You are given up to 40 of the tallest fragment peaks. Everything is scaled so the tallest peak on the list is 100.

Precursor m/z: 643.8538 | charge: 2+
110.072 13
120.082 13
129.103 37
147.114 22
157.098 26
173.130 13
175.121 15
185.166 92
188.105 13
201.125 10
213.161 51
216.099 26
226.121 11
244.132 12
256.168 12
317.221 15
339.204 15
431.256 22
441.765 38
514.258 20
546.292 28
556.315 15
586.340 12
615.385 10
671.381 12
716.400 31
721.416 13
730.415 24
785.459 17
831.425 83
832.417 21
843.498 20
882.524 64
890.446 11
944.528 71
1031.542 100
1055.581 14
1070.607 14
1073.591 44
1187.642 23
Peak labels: 147.114 y1 +K; 546.292 y5; 716.400 y7 +AV; 831.425 y8 +D; 1031.542 y10 +SL; 1187.642 y12 +GV; 157.098 b2 +VG; 256.168 b3 +V; 129.103 a2; 226.121 GVS-H2O internal; 244.132 GVS internal
Call: VGVSLDAVDGNLK
Confidence: firm
Calculated mass: 1285.6878 Da; Precursor mass error: +4.1 ppm; Bonds covered: 7 of 12; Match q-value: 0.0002; Neutral mass: 1285.693 Da; Stretches of unproven order: S4-L5, A7-V8, D9-L12

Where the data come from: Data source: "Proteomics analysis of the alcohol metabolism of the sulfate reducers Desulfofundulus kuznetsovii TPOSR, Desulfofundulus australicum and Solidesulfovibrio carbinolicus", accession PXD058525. Recorded for this sample: material: cells; genotype: wild type; treatment: electron donor: ethanol; dose: 20 mM; medium: sulfate basal medium with cobalt and vitamin B12; time: mid-exponential phase. The digesting enzyme was trypsin. For these measurements the instrument was Orbitrap Exploris 480 and fragmentation was done by HCD.